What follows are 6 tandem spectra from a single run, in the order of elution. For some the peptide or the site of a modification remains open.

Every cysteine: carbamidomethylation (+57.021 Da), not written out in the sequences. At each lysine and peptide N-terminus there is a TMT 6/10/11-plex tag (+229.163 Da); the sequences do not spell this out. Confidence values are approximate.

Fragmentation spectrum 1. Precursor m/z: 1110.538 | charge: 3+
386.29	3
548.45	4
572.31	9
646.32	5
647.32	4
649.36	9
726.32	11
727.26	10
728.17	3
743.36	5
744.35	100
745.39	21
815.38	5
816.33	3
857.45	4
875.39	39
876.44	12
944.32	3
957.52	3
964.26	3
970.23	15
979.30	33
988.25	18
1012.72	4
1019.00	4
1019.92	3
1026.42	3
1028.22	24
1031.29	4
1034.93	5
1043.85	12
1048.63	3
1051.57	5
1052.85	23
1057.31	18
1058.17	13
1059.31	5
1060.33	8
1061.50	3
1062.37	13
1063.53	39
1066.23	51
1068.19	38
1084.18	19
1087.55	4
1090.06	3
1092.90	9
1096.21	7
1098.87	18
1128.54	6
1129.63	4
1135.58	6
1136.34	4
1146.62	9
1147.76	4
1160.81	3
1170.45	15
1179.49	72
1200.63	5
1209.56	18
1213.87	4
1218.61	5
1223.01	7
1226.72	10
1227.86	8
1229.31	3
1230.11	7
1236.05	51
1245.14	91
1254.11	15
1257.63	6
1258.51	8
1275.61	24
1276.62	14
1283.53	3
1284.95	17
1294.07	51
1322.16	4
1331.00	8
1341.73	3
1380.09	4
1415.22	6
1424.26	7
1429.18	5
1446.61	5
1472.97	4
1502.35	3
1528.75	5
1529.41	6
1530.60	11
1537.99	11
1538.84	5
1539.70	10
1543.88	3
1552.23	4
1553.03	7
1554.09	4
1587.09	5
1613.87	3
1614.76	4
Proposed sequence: RGEGDAPFSEPGTTSTQRPSS(ph)PETATK (0.90); else RGEGDAPFSEPGTTSTQRPS(ph)SPETATK (0.05)
Mods: phosphorylation on S21 | Share of listed intensity explained: 42% | From protein: Serine/arginine repetitive matrix protein 2 (SRRM2, Q9UQ35)
Matched peaks under the best match: 548.45 (y3); 649.36 (y4); 875.39 (y6); 1226.72 (y9); 1028.22 (y17²⁺); 1092.90 (y18²⁺); 1294.07 (y22²⁺); 386.29 (b1); 572.31 (b3); 744.35 (b5); 815.38 (b6); 1146.62 (b9); 1275.61 (b10); 1530.60 (b13); 1052.85 (b18²⁺); 857.45 (y6-H2O); 1160.81 (y20-H3PO4²⁺); 1331.00 (y24-H3PO4²⁺); 726.32 (b5-H2O); 1257.63 (b10-H2O); 1179.49 (b21-H3PO4²⁺); 979.30 (y16²⁺ or y17-H3PO4²⁺); 1209.56 (y20²⁺ or y9-NH3); 745.39 (b5 M+1); 876.44 (y6 M+1); 1147.76 (b9 M+1)

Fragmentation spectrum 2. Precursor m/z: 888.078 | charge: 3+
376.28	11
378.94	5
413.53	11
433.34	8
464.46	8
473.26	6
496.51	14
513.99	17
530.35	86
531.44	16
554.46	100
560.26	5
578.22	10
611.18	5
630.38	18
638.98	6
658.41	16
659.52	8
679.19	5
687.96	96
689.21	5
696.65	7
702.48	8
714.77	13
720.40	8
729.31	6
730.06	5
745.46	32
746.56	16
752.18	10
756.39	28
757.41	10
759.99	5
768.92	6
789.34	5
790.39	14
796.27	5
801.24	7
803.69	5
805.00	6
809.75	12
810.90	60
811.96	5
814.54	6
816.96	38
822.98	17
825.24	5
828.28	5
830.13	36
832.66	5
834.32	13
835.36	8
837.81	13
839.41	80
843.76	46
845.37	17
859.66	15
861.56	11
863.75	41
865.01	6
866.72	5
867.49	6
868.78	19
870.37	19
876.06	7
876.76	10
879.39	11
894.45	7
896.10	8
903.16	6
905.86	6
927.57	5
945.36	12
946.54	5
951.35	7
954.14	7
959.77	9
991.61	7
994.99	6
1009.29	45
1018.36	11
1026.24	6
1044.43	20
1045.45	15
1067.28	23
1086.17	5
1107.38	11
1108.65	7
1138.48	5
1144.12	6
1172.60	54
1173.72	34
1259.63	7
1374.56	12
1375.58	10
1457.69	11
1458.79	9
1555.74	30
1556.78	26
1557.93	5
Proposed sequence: MQAGQISVQSS(ph)EPSS(ph)PEPGK (0.80); else MQAGQISVQSS(ph)EPS(ph)SPEPGK (0.10); else MQAGQISVQS(ph)SEPSS(ph)PEPGK (0.05)
From protein: Zinc finger E-box-binding homeobox 1 (ZEB1, P37275)
Matched peaks under the best match: 376.28 (y1); 433.34 (y2); 530.35 (y3); 756.39 (y5); 1107.38 (y8); 554.46 (y8²⁺); 702.48 (y10²⁺); 809.75 (y12²⁺); 859.66 (y13²⁺); 959.77 (y15²⁺); 560.26 (b3); 745.46 (b5); 1044.43 (b8); 1172.60 (b9); 1259.63 (b10); 630.38 (b10²⁺); 1555.74 (b12); 870.37 (b14²⁺); 1067.28 (b17²⁺); 1144.12 (b19²⁺); 1138.48 (y9-H3PO4); 927.57 (b7-H2O); 1457.69 (b12-H3PO4); 729.31 (b12-H3PO4²⁺); 861.56 (b14-H2O²⁺); 531.44 (y3 M+1); 746.56 (b5 M+1); 757.41 (y5 M+1); 1045.45 (b8 M+1); 1173.72 (b9 M+1); 1458.79 (b12-H3PO4 M+1); 1556.78 (b12 M+1)

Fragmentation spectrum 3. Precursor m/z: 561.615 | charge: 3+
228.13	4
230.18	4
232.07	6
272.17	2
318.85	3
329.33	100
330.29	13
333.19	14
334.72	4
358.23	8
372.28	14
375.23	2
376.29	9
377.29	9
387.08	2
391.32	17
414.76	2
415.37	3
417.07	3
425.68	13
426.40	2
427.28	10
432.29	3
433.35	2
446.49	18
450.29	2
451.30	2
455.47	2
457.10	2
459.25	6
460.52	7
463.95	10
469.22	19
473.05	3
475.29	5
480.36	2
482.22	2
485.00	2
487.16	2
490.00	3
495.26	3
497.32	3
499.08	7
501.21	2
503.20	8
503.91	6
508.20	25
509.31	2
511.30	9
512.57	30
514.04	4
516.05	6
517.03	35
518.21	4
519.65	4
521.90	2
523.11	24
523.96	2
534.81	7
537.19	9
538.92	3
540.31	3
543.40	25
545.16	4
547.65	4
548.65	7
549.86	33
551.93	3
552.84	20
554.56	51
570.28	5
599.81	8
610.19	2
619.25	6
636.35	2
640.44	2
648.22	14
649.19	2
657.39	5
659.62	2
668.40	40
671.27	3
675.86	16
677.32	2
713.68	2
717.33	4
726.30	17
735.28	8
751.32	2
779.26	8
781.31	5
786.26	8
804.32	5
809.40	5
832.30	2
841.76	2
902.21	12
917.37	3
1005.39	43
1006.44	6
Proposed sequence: GAPVNIS(ph)SSDLTGR (0.95)
Mods: phosphorylation on S7 | Share of listed intensity explained: 33% | From protein: Casein kinase I isoform delta (CSNK1D, P48730)
Matched peaks: 232.07 (y2); 333.19 (y3); 446.49 (y4); 648.22 (y6); 735.28 (y7); 902.21 (y8); 508.20 (y9²⁺); 358.23 (b2); 554.56 (b4); 668.40 (b5); 675.86 (b11²⁺); 726.30 (b12²⁺); 804.32 (y8-H3PO4); 459.25 (y9-H3PO4²⁺); 425.68 (b7-H3PO4²⁺); 469.22 (b8-H3PO4²⁺); 552.84 (b9-H2O²⁺); 427.28 (a3); 649.19 (y6 M+1)

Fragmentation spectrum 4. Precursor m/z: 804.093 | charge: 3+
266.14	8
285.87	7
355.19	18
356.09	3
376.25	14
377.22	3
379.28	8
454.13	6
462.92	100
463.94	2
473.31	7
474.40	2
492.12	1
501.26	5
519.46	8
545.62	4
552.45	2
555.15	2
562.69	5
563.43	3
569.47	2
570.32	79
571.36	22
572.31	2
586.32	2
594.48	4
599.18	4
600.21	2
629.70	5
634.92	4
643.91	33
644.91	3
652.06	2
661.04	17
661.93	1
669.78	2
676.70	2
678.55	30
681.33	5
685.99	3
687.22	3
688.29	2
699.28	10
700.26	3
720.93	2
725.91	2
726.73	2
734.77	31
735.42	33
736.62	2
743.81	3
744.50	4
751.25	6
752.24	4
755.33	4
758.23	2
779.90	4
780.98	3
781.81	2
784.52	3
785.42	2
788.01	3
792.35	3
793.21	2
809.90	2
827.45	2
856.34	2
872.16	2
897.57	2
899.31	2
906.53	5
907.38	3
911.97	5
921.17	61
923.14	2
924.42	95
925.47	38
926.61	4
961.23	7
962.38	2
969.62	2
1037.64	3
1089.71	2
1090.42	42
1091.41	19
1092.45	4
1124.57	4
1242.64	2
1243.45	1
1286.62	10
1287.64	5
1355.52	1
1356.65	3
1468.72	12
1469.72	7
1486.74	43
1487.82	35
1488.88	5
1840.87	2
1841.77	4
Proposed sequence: STT(ph)PPPAEPVSLPQEPPK (0.55); else ST(ph)TPPPAEPVSLPQEPPK (0.25); else S(ph)TTPPPAEPVSLPQEPPK (0.15)
From protein: Ras GTPase-activating protein-binding protein 2 (G3BP2, Q9UN86)
Matched peaks under the best match: 376.25 (y1); 473.31 (y2); 570.32 (y3); 285.87 (y3²⁺); 699.28 (y4); 924.42 (y6); 462.92 (y6²⁺); 1037.64 (y7); 519.46 (y7²⁺); 1124.57 (y8); 661.04 (y10²⁺); 599.18 (b3); 1090.42 (b8); 1286.62 (b10); 643.91 (b10²⁺); 687.22 (b11²⁺); 1486.74 (b12); 1840.87 (b15); 921.17 (b15²⁺); 681.33 (y4-H2O); 501.26 (b3-H3PO4); 634.92 (b10-H2O²⁺); 678.55 (b11-H2O²⁺); 1468.72 (b12-H2O); 734.77 (b12-H2O²⁺); 911.97 (b15-H2O²⁺); 377.22 (y1 M+1); 474.40 (y2 M+1); 571.36 (y3 M+1); 600.21 (b3 M+1); 700.26 (y4 M+1); 925.47 (y6 M+1); 1091.41 (b8 M+1); 1287.64 (b10 M+1); 1469.72 (b12-H2O M+1); 1487.82 (b12 M+1)

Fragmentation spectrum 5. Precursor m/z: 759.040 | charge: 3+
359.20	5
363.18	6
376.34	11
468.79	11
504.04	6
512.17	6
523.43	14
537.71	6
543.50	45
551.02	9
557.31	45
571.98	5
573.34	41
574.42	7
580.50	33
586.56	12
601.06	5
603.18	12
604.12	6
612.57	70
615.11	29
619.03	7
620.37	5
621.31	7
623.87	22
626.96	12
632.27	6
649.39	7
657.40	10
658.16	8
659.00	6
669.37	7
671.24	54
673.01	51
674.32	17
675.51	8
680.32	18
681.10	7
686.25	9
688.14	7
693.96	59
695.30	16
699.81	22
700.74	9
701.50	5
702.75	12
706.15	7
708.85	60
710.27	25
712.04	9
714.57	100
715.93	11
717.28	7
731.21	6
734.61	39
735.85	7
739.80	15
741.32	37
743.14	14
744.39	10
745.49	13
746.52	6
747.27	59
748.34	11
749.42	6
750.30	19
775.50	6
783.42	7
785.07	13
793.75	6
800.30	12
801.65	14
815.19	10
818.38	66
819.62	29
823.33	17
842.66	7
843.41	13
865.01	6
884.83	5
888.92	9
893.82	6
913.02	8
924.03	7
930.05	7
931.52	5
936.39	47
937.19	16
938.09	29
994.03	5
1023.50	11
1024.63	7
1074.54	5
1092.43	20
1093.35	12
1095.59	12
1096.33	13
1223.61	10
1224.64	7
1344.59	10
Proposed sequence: SIYDDISS(ph)PGLGSTPLTSR (0.98)
Mods: phosphorylation on S8 | Share of listed intensity explained: 31% | From protein: Nucleoporin NUP35 (NUP35, Q8NFH5)
Matched peaks: 363.18 (y3); 573.34 (y5); 674.32 (y6); 818.38 (y8); 931.52 (y9); 543.50 (y11²⁺); 626.96 (y12²⁺); 823.33 (b5); 936.39 (b6); 1023.50 (b7); 1344.59 (b10); 673.01 (b10²⁺); 801.65 (b13²⁺); 621.31 (y13-H3PO4²⁺); 1092.43 (b8-H3PO4); 623.87 (b10-H3PO4²⁺); 708.85 (b12-H3PO4²⁺); 680.32 (b11-H3PO4²⁺ or a4); 574.42 (y5 M+1); 675.51 (y6 M+1); 937.19 (b6 M+1); 1024.63 (b7 M+1); 1093.35 (b8-H3PO4 M+1)

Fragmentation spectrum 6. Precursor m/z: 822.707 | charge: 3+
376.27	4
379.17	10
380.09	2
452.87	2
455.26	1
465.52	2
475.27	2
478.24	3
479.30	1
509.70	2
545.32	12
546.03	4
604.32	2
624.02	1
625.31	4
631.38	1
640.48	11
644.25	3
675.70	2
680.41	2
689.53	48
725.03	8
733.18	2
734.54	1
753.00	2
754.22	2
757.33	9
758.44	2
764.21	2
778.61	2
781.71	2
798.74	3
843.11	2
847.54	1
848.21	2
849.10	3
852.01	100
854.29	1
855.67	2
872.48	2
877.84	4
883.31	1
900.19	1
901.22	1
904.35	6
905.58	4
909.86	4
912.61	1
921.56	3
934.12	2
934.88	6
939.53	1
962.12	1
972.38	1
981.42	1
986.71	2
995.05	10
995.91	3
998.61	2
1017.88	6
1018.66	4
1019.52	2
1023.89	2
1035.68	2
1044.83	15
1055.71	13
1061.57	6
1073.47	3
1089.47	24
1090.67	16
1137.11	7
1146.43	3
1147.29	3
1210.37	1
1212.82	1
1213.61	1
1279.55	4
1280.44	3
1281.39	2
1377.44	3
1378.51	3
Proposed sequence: EVADIFNAPS(ph)DDEEFVGFR (0.99)
Mods: phosphorylation on S10 | Share of listed intensity explained: 43% | From protein: Cell division cycle-associated 7-like protein (CDCA7L, Q96GN5)
Matched peaks: 379.17 (y3); 478.24 (y4); 625.31 (y5); 1377.44 (y11); 689.53 (y11²⁺); 725.03 (y12²⁺); 644.25 (b4); 757.33 (b5); 904.35 (b6); 1089.47 (b8); 545.32 (b8²⁺); 921.56 (b14²⁺); 995.05 (b15²⁺); 1044.83 (b16²⁺); 1146.43 (b18²⁺); 1279.55 (y11-H3PO4); 1061.57 (a8); 640.48 (y11-H3PO4²⁺ or y10²⁺); 380.09 (y3 M+1); 479.30 (y4 M+1); 758.44 (b5 M+1); 1378.51 (y11 M+1)

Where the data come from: This sample is of Homo sapiens origin. The study examines how short (3 h) amino acid withdrawal remodels the phosphoproteome of cytosolic and nuclear fractions of HEK293T cells. Fractionated samples from fed and starved cells were combined by TMT labelling, enriched for phosphopeptides and split into high-pH fractions. Digestion was done with trypsin. MS instrument: Orbitrap Fusion Lumos | fragmentation: CID. Fragment masses are of low resolution, good to about 0.5 m/z.